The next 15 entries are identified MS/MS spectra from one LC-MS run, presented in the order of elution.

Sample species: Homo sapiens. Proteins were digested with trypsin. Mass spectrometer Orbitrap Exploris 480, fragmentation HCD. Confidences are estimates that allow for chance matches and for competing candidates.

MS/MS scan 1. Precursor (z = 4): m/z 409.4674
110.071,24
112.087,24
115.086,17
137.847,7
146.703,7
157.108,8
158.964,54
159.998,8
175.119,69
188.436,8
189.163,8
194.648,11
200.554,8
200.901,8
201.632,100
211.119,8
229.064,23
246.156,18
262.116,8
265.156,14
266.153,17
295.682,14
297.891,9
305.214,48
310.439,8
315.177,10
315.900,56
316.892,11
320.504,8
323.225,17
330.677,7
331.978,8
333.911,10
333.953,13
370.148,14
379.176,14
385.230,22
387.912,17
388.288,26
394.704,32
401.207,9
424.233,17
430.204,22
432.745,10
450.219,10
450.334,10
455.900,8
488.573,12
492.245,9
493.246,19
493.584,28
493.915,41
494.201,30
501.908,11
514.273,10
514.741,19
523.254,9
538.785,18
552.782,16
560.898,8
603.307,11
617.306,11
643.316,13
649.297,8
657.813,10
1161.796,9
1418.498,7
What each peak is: {"y1": 175.119, "y3^2": 201.632, "y4^2": 266.153, "y5^2": 330.677, "y6^2": 394.704, "y8^2": 523.254, "y9^3": 401.207, "b2^2": 295.682, "b4^2": 424.233, "b6^2": 552.782, "b7^2": 617.306, "y1-H2O": 157.108, "y3-NH3": 385.230, "y4-NH3": 514.273, "y5-NH3": 643.316, "y7-H2O^2": 450.219, "y8-NH3^2": 514.741, "imm. R-NH3": 112.087, "tag ion": 305.214}
Possible peptides:
1. [TMTpro]-ERQEQEEARR: firm, 99%
Monoisotopic mass: 1633.8457 Da
Precursor mass error: -3.2 ppm
Cleavages seen: 7 of 9
Organism: Homo sapiens

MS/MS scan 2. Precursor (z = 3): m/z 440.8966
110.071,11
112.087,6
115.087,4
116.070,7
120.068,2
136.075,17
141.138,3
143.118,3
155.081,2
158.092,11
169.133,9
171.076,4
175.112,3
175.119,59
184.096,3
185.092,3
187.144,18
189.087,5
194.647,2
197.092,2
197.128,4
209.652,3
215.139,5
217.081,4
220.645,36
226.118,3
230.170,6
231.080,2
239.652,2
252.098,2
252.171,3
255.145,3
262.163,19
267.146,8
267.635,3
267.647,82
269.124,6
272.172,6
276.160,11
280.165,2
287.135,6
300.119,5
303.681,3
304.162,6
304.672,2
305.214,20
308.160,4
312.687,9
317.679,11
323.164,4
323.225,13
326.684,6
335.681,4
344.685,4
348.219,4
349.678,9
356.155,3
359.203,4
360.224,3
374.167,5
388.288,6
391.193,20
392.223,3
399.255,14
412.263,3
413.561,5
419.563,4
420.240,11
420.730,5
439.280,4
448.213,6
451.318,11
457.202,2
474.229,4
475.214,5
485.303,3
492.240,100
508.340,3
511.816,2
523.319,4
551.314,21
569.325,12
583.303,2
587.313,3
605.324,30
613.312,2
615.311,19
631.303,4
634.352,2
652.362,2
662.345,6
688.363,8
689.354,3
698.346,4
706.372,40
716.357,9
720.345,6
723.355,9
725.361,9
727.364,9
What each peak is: {"y1": 175.119, "y2": 304.162, "y3": 391.193, "y4": 492.240, "y5": 605.324, "y6": 706.372, "b2": 615.311, "b3": 716.357, "y1-NH3": 158.092, "y2-NH3": 287.135, "y3-NH3": 374.167, "y4-H2O": 474.229, "y4-NH3": 475.214, "y6-H2O^2": 344.685, "b2-CH4SO": 551.314, "b3-CH4SO": 652.362, "b3-H2O": 698.346, "a2": 587.313, "a3": 688.363, "p-CH4SO^3": 419.563, "imm. R-NH3": 112.087, "imm. Y": 136.075, "tag ion": 305.214}
Possible peptides:
1. [TMTpro]-YM[Oxidation]TITSER: firm, 99%
Monoisotopic mass: 1319.6716 Da
Precursor mass error: -2.7 ppm
Cleavages seen: 6 of 7
Organism: Homo sapiens

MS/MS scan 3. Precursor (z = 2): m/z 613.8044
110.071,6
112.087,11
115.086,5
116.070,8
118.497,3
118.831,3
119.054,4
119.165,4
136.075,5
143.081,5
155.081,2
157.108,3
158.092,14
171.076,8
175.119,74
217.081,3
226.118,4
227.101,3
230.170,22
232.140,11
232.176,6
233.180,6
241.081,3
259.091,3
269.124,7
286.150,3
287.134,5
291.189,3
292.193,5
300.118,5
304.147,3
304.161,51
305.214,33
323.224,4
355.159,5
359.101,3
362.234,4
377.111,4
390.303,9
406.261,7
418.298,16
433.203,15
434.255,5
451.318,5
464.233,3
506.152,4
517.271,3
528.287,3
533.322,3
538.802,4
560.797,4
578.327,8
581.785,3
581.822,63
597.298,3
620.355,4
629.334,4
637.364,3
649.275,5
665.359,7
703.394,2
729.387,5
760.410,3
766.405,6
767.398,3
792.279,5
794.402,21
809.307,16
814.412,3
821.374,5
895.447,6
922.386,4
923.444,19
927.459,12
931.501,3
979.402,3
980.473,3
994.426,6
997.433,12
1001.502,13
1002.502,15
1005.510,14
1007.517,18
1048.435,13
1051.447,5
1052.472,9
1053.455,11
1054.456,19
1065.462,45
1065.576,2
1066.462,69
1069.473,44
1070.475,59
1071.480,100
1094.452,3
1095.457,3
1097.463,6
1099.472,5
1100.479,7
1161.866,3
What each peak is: {"y1": 175.119, "y2": 304.161, "y3": 433.203, "y5": 649.275, "y6": 809.307, "b1": 418.298, "b2": 578.327, "b3": 665.359, "b4": 794.402, "b5": 923.444, "y1-H2O": 157.108, "y1-NH3": 158.092, "y2-H2O": 286.150, "y2-NH3": 287.134, "y6-NH3": 792.279, "a1": 390.303, "a3": 637.364, "a4": 766.405, "a5": 895.447, "internal C[Carbamidomethyl]SE-H2O": 359.101, "internal C[Carbamidomethyl]SE": 377.111, "internal C[Carbamidomethyl]SEE": 506.152, "imm. R-NH3": 112.087, "tag ion": 305.214}
Possible peptides:
1. [TMTpro]-IC[Carbamidomethyl]SEEER: firm, 98%
Monoisotopic mass: 1225.5933 Da
Precursor mass error: +0.7 ppm
Cleavages seen: 6 of 6
Organism: Homo sapiens

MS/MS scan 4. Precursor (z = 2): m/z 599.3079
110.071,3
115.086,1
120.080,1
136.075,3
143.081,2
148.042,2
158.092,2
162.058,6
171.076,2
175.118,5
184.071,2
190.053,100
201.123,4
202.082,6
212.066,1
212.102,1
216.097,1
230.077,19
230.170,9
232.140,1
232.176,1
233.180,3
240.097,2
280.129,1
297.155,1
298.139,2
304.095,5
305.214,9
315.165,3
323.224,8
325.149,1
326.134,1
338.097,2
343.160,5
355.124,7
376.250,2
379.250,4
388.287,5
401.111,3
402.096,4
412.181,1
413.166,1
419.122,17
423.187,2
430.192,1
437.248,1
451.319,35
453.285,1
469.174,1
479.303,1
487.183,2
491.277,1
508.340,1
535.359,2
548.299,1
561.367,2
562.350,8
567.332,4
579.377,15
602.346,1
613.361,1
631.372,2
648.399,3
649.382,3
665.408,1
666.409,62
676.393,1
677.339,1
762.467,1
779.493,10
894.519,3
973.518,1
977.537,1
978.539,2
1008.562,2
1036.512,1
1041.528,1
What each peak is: {"y1": 451.319, "y2": 579.377, "y3": 666.409, "y4": 779.493, "y5": 894.519, "y6": 1008.562, "b1": 190.053, "b2": 304.095, "b3": 419.122, "y2-H2O": 561.367, "y2-NH3": 562.350, "y3-H2O": 648.399, "y3-NH3": 649.382, "y4-NH3": 762.467, "b2-CH4SO": 240.097, "b3-CH4SO": 355.124, "b3-H2O": 401.111, "b3-NH3": 402.096, "a1": 162.058, "internal IS": 201.123, "internal ND-CO": 202.082, "internal SQ": 216.097, "internal ND": 230.077, "internal NDI": 343.160, "internal NDIS": 430.192, "tag ion": 305.214}
Possible peptides:
1. [Acetyl]-M[Oxidation]NDISQK[TMTpro]: firm, 99%
Monoisotopic mass: 1196.6032 Da
Precursor mass error: -1.6 ppm
Cleavages seen: 6 of 6
Organism: Homo sapiens

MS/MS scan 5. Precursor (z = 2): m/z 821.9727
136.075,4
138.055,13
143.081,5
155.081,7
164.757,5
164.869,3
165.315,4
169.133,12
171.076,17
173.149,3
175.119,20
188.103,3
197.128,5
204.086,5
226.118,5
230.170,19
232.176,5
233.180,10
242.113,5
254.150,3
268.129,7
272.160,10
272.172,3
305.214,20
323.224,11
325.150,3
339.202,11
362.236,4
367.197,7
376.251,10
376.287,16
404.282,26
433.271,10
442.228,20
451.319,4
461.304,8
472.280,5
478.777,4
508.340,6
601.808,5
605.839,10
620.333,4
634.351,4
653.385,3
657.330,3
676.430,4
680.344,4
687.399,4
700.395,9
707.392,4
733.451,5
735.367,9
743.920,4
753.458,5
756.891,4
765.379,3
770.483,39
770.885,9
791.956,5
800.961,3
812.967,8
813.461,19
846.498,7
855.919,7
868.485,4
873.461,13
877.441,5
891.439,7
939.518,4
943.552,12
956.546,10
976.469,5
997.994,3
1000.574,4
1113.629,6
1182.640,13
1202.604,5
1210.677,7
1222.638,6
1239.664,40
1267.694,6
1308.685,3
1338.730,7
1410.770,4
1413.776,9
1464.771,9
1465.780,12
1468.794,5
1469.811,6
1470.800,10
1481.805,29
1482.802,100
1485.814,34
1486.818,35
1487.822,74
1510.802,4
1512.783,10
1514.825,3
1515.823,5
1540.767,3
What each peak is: {"y1": 175.119, "y3": 770.483, "y5": 956.546, "y5^2": 478.777, "y7": 1182.640, "y8": 1239.664, "y8^2": 620.333, "b1": 404.282, "b2": 461.304, "b4": 687.399, "b6": 873.461, "b7^2": 653.385, "y3-NH3": 753.458, "y4-NH3": 868.485, "y5-NH3": 939.518, "y8-NH3": 1222.638, "a1": 376.287, "p-H2O^2": 812.967, "p-NH3^2": 813.461, "imm. Y": 136.075, "tag ion": 305.214}
Possible peptides:
1. [TMTpro]-VGPEADK[TMTpro]YR: firm, 98%
Monoisotopic mass: 1641.9336 Da
Precursor mass error: -1.6 ppm
Cleavages seen: 6 of 8
Organism: Homo sapiens

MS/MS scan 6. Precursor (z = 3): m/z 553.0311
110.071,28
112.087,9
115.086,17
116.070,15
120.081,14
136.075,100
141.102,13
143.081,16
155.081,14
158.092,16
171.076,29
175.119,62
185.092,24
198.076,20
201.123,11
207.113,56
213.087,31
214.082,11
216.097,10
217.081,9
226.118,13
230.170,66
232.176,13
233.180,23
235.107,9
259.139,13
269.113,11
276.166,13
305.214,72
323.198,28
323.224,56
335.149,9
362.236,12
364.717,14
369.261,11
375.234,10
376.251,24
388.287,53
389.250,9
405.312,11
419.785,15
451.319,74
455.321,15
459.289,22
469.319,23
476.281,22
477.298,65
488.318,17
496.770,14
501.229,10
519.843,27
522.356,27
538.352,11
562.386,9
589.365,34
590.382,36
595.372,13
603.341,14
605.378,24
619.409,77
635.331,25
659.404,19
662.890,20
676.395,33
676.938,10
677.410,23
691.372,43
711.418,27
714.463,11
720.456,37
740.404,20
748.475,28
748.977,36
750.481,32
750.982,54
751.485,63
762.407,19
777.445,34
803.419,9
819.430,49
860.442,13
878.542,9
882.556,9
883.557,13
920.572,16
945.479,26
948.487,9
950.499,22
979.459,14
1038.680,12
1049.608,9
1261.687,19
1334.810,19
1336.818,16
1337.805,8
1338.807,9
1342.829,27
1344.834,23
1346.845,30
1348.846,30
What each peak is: {"y1": 451.319, "y2": 522.356, "y3": 619.409, "y4": 720.456, "y6": 920.572, "b1^2": 369.261, "b2^2": 419.785, "b3^2": 469.319, "b4": 1038.680, "b4^2": 519.843, "b6-NH3^2": 595.372, "tag ion": 305.214}
Possible peptides:
1. [TMTpro]-K[TMTpro]TVTPAK[TMTpro]: good, 90%
Monoisotopic mass: 1656.0756 Da
Precursor mass error: -2.5 ppm
Cleavages seen: 6 of 6
Organism: Homo sapiens

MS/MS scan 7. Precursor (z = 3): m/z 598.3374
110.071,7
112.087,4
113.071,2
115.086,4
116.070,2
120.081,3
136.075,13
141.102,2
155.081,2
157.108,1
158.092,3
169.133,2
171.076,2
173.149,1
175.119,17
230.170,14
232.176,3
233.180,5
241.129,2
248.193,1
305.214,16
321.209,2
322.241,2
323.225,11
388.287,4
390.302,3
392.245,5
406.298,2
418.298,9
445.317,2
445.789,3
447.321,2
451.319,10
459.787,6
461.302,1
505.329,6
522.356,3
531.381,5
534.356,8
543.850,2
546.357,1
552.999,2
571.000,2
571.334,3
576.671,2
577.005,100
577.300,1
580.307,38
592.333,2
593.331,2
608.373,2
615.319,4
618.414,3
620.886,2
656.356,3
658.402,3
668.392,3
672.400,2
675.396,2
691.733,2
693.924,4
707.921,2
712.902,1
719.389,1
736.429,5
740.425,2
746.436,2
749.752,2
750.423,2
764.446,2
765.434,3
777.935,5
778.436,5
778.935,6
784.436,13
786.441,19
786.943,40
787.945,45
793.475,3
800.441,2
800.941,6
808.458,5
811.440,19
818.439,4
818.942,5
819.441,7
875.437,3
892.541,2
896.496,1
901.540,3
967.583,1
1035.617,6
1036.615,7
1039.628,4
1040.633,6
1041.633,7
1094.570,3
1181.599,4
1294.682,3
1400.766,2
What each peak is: {"y1": 175.119, "y8": 875.437, "b1": 418.298, "b2": 531.381, "b3": 618.414, "b6^2": 459.787, "b9^2": 608.373, "b10^2": 672.400, "b11^2": 707.921, "b12^2": 736.429, "y1-H2O": 157.108, "y1-NH3": 158.092, "y6-CH4SO": 615.319, "y8-CH4SO": 811.440, "b6-NH3": 901.540, "b13-H2O^2": 800.941, "a1": 390.302, "p-CH4SO^3": 577.005, "p-H2O^3": 592.333, "imm. R-NH3": 112.087, "tag ion": 305.214}
Possible peptides:
1. [TMTpro]-LLSGSRPVTQAGM[Oxidation]R: good, 90%
Monoisotopic mass: 1791.9950 Da
Precursor mass error: -2.6 ppm
Cleavages seen: 9 of 13
Organism: Homo sapiens

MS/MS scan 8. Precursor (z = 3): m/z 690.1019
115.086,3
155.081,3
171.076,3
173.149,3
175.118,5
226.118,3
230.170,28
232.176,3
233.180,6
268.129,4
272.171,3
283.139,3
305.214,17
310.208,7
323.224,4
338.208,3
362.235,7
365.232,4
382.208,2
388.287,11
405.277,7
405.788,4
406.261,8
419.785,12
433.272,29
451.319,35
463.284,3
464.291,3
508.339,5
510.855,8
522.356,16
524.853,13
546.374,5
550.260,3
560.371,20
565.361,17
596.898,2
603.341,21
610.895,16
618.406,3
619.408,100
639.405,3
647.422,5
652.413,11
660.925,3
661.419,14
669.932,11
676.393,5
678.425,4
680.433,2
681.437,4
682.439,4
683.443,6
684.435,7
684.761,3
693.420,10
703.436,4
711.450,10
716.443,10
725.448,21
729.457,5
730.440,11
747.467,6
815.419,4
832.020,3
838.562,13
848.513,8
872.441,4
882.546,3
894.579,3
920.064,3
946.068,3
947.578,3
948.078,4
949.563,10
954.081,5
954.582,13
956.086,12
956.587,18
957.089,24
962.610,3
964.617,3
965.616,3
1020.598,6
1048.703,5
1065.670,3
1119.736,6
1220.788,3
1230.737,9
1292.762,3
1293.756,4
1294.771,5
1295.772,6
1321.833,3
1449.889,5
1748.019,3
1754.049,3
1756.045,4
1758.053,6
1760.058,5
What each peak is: {"y1": 451.319, "y2": 522.356, "y3": 619.408, "y3^2": 310.208, "y4": 747.467, "y5": 848.513, "y6": 949.563, "y7": 1020.598, "y9": 1230.737, "y10^2": 832.020, "b1": 406.261, "b2": 838.562, "b2^2": 419.785, "b4": 1048.703, "b4^2": 524.853, "b5": 1119.736, "b5^2": 560.371, "b6": 1220.788, "b6^2": 610.895, "b7": 1321.833, "b7^2": 661.419, "b8": 1449.889, "b8^2": 725.448, "y4-H2O": 729.457, "y4-NH3": 730.440, "b7-H2O^2": 652.413, "b8-H2O^2": 716.443, "internal QP": 226.118, "tag ion": 305.214}
Possible peptides:
1. [TMTpro]-TK[TMTpro]PLATTQPAK[TMTpro]: firm, 99%
Monoisotopic mass: 2067.2874 Da
Precursor mass error: -1.7 ppm
Cleavages seen: 9 of 10
Organism: Homo sapiens

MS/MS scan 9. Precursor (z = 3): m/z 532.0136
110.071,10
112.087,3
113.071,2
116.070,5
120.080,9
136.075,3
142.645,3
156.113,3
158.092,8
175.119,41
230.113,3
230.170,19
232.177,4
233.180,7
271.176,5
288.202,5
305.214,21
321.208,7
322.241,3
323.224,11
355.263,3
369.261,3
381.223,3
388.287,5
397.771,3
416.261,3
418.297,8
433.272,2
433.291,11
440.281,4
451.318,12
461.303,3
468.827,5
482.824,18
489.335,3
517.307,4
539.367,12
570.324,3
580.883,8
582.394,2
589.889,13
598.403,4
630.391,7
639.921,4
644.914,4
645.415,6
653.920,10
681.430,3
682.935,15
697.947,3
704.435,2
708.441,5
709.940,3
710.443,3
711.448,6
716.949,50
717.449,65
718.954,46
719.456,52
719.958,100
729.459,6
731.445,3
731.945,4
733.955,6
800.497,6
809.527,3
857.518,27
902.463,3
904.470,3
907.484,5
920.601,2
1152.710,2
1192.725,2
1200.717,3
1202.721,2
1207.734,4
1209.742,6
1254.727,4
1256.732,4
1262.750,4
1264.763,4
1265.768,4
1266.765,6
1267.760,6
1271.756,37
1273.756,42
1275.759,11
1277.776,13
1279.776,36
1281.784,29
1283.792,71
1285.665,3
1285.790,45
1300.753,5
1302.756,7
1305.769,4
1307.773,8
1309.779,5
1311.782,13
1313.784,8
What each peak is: {"y1": 175.119, "y2": 288.202, "y3": 416.261, "y4": 517.307, "y5": 630.391, "y6": 729.459, "y7": 800.497, "y8": 857.518, "b1^2": 369.261, "b2^2": 397.771, "b3^2": 433.291, "b4^2": 482.824, "b5^2": 539.367, "b6^2": 589.889, "b7^2": 653.920, "y1-NH3": 158.092, "y2-NH3": 271.176, "y6-H2O": 711.448, "b6-H2O^2": 580.883, "b7-H2O^2": 644.914, "imm. R-NH3": 112.087, "tag ion": 305.214, "b7-H2O^2 M+1": 645.415}
Possible peptides:
1. [TMTpro]-K[TMTpro]GAVITQIR: firm, 99%
Monoisotopic mass: 1593.0223 Da
Precursor mass error: -2.1 ppm
Cleavages seen: 8 of 8
Organism: Homo sapiens

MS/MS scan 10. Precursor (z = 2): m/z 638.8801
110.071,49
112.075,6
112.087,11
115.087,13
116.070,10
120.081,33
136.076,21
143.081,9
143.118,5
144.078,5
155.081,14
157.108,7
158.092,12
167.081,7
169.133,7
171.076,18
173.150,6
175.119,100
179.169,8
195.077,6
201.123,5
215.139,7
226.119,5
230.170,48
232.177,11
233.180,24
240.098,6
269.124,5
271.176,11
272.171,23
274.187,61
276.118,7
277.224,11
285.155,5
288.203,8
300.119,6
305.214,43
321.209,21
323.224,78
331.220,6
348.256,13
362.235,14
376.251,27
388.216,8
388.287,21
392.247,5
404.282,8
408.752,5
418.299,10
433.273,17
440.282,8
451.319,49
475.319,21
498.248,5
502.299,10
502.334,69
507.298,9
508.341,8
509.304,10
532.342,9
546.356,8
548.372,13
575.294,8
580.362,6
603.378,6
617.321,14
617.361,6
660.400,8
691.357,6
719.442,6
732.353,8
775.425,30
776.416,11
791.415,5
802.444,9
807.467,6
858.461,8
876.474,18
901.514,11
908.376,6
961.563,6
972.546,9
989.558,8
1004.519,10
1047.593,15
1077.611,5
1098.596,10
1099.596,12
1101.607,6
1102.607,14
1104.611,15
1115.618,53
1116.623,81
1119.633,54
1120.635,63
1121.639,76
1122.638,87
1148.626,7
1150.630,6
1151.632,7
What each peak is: {"y1": 175.119, "y2": 288.203, "y4": 502.334, "y5": 617.361, "y7": 802.444, "y8": 901.514, "b1": 376.251, "b2": 475.319, "b3": 532.342, "b4": 660.400, "b5": 775.425, "b6": 876.474, "b7": 989.558, "y1-H2O": 157.108, "y1-NH3": 158.092, "y2-NH3": 271.176, "b6-H2O": 858.461, "a1": 348.256, "a7": 961.563, "internal VGQ": 285.155, "imm. R-NH3": 112.087, "tag ion": 305.214}
Possible peptides:
1. [TMTpro]-AVGQDTLLR: firm, 99%
Monoisotopic mass: 1275.7471 Da
Precursor mass error: -1.2 ppm
Cleavages seen: 8 of 8
Organism: Homo sapiens

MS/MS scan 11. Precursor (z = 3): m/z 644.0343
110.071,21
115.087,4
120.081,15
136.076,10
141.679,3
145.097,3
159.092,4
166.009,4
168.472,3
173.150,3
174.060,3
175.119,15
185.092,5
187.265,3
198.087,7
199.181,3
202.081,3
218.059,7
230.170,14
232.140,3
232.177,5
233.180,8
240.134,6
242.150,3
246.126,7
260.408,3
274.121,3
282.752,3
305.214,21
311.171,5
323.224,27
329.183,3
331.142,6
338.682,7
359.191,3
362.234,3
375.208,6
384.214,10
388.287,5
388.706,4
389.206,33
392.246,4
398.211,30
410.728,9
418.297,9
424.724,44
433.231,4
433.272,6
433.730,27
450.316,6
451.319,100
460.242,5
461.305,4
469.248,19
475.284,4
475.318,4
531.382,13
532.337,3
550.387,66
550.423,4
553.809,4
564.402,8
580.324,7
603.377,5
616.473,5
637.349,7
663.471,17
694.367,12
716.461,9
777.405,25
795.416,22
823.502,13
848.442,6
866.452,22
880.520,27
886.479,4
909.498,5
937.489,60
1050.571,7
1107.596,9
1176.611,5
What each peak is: {"y1": 451.319, "y2": 550.387, "y3": 663.471, "y4": 823.502, "y5": 880.520, "b1": 392.246, "b3": 580.324, "b4": 637.349, "b5": 694.367, "b6": 795.416, "b7": 866.452, "b8": 937.489, "b9": 1050.571, "b10": 1107.596, "b2-H2O": 475.284, "b6-H2O": 777.405, "b7-H2O": 848.442, "a8": 909.498, "internal SGG": 202.081, "internal GC[Carbamidomethyl]": 218.059, "internal ALG": 242.150, "internal C[Carbamidomethyl]L-CO": 246.126, "internal C[Carbamidomethyl]L": 274.121, "internal LGC[Carbamidomethyl]": 331.142, "tag ion": 305.214}
Possible peptides:
1. [TMTpro]-STSGGTAALGC[Carbamidomethyl]LVK[TMTpro]: firm, 99%
Monoisotopic mass: 1929.0850 Da
Precursor mass error: -2.1 ppm
Cleavages seen: 12 of 13

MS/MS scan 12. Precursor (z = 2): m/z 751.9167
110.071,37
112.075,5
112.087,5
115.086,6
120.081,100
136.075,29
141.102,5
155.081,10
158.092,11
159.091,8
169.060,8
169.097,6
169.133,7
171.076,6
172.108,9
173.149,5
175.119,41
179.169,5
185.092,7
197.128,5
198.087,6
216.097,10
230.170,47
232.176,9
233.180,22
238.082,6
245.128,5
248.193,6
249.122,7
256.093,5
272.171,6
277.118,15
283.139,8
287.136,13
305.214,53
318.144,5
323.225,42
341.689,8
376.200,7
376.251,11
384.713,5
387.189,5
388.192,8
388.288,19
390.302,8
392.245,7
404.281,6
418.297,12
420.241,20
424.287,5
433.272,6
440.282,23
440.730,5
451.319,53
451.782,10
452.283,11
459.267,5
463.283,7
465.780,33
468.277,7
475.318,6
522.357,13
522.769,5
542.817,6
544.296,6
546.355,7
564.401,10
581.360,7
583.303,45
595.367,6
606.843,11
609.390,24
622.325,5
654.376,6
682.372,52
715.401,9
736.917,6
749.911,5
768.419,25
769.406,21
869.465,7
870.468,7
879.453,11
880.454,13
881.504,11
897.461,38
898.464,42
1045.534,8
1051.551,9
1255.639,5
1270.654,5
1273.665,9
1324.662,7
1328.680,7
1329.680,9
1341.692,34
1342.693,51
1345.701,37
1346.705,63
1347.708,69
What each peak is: {"y1": 175.119, "y4": 459.267, "y5": 622.325, "y9": 1051.551, "b1": 452.283, "b4": 768.419, "b5": 881.504, "y1-NH3": 158.092, "a1": 424.287, "imm. R-NH3": 112.087, "imm. F": 120.081, "imm. Y": 136.075, "tag ion": 305.214}
Possible peptides:
1. [TMTpro]-FSTQIYNLGR: firm, 98%
Monoisotopic mass: 1501.8214 Da
Precursor mass error: -1.7 ppm
Cleavages seen: 5 of 9
Organism: Homo sapiens

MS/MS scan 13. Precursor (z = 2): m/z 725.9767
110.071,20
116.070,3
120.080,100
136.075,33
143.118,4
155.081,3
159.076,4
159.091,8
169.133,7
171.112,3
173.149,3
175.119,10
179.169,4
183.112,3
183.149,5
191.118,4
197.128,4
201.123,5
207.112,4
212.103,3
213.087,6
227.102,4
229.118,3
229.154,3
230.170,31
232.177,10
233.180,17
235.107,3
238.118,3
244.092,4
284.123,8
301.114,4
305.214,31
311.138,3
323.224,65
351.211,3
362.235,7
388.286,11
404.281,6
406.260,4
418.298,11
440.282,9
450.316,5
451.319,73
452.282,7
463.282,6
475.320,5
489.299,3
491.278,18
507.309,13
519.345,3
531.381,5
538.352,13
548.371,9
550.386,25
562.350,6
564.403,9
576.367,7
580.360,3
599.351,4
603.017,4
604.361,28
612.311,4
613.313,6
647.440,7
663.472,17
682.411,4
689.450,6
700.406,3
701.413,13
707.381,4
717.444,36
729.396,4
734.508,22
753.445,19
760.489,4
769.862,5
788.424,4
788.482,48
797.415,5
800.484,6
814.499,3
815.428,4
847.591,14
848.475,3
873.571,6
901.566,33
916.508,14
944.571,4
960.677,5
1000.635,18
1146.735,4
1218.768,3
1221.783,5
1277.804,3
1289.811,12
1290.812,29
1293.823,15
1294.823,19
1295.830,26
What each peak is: {"y1": 451.319, "y2": 550.386, "y3": 663.472, "y4": 734.508, "y5": 847.591, "y6": 960.677, "b1": 362.235, "b2": 491.278, "b3": 604.361, "b4": 717.444, "b5": 788.482, "b6": 901.566, "b7": 1000.635, "a2": 463.282, "a3": 576.367, "a4": 689.450, "a5": 760.489, "a6": 873.571, "tag ion": 305.214}
Possible peptides:
1. [TMTpro]-GELLALVK[TMTpro]: firm, 99%
Monoisotopic mass: 1449.9416 Da
Precursor mass error: -1.9 ppm
Cleavages seen: 7 of 7
Organism: Homo sapiens

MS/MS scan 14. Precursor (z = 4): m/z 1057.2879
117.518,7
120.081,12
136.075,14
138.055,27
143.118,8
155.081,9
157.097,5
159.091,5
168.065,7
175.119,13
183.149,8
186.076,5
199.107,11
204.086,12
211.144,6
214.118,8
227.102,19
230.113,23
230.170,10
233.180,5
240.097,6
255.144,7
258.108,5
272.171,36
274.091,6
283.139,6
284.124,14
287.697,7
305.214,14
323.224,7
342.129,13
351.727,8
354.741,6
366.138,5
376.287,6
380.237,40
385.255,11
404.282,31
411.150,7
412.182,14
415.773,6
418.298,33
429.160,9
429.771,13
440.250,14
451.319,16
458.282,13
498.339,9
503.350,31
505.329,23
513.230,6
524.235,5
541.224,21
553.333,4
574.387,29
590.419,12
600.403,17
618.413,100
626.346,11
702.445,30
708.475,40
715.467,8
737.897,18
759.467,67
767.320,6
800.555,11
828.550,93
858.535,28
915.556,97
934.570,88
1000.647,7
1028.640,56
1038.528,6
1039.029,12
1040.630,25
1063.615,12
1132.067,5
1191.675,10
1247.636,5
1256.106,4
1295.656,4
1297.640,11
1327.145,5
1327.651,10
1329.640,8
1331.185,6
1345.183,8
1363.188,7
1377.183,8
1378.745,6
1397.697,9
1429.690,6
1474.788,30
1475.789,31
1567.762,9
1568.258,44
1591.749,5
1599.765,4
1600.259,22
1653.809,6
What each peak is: {"y1": 175.119, "y2": 272.171, "y3": 385.255, "y4": 498.339, "y6": 708.475, "y6^2": 354.741, "y8": 934.570, "y9": 1063.615, "y10": 1191.675, "y13": 1474.788, "y13^2": 737.897, "y18^2": 1038.528, "y28^2": 1599.765, "b1": 404.282, "b2": 503.350, "b3": 574.387, "b4": 702.445, "b5": 759.467, "b6": 858.535, "b7": 915.556, "b8": 1028.640, "b22^2": 1327.145, "y2-NH3": 255.144, "y28-CH4SO^2": 1567.762, "a1": 376.287, "a8": 1000.647, "internal PG": 155.081, "internal GV": 157.097, "internal IP-CO": 183.149, "internal PE-CO": 199.107, "internal IP": 211.144, "internal GVG": 214.118, "internal PE": 227.102, "internal EQ-CO": 230.113, "internal EQ-H2O": 240.097, "internal EQ": 258.108, "internal PGE": 284.124, "internal PED": 342.129, "internal PGEQ": 412.182, "internal PEDS": 429.160, "internal PGEQE": 541.224, "imm. F": 120.081, "tag ion": 305.214, "y18^2 M+1": 1039.029, "b22^2 M+1": 1327.651, "y13 M+1": 1475.789}
Possible peptides:
1. [TMTpro]-VVAQGVGIPEDSIFTM[Oxidation]ADRGEC[Carbamidomethyl]VPGEQEPEPILIPR: firm, 99%
Monoisotopic mass: 4225.1360 Da
Precursor mass error: -3.2 ppm
Cleavages seen: 19 of 35
Organism: Homo sapiens

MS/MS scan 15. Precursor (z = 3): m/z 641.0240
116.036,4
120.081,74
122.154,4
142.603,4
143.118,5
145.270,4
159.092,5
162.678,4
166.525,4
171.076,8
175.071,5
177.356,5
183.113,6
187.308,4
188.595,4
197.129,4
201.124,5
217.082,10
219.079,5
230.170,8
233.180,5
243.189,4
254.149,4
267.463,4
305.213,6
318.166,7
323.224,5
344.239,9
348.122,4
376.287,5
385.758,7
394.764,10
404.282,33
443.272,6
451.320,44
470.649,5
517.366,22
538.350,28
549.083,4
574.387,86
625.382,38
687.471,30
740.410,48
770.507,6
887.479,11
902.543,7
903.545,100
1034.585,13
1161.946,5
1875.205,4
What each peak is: {"y1": 451.320, "y2": 538.350, "y3": 625.382, "y4": 740.410, "y5": 887.479, "b1": 404.282, "b2": 517.366, "b3": 574.387, "b4": 687.471, "b6": 903.545, "b7": 1034.585, "b5-H2O": 770.507, "a1": 376.287, "internal SS": 175.071, "internal TD": 217.082, "internal TDM": 348.122, "imm. F": 120.081, "tag ion": 305.213}
Possible peptides:
1. [TMTpro]-VLGITDMFDSSK[TMTpro]: firm, 99%
Monoisotopic mass: 1920.0523 Da
Precursor mass error: -1.1 ppm
Cleavages seen: 10 of 11
Organism: Homo sapiens